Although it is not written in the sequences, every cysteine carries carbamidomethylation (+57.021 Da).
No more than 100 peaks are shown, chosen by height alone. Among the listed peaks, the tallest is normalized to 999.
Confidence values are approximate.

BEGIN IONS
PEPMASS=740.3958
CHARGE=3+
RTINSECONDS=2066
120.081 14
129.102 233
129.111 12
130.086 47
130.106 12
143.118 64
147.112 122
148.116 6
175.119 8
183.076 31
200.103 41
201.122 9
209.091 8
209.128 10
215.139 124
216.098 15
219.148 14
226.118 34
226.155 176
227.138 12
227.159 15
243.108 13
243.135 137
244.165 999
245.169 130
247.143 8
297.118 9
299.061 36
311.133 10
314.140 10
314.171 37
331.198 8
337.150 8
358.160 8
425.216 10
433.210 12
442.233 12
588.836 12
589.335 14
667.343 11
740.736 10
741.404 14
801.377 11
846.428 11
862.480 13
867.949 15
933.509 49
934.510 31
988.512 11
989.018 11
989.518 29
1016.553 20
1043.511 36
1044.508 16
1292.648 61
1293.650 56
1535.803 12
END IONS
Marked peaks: 147.11 y1 +K, 244.17 y2 +P, 588.84 y11^2, 1535.80 y14 +PFD, 243.14 b2 +IE, 314.17 b3 +A, 442.23 b4 +Q, 1043.51 b9, 988.51 b18^2, 129.10 y1-H2O, 130.09 y1-NH3, 226.16 y2-H2O, 227.14 y2-NH3, 667.34 b6-NH3, 215.14 a2, 200.10 internal AQ, 219.15 internal VF-CO, 243.11 internal QN, 247.14 internal VF, 120.08 F immonium, 130.11 y1-H2O+i, 148.12 y1+i, 227.16 y2-H2O+i, 245.17 y2+i, 589.34 y11^2+i, 989.02 b18^2+i, 1044.51 b9+i
Candidates:
1) IEAQNKPFDAKTSVFVAEPK (0.90)
Molecular formula: C101H159N25O31
Precursor mass error: +1.0 ppm
Cleavages seen: 7 of 19
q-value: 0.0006
Residues whose order the peaks leave open: I1-E2, N5-K6, P7-D9, A10-E18

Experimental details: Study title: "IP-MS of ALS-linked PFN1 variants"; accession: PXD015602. The sample comes from Homo sapiens. Proteins were cut into peptides with trypsin. Recorded with HCD fragmentation (instrument: Q Exactive).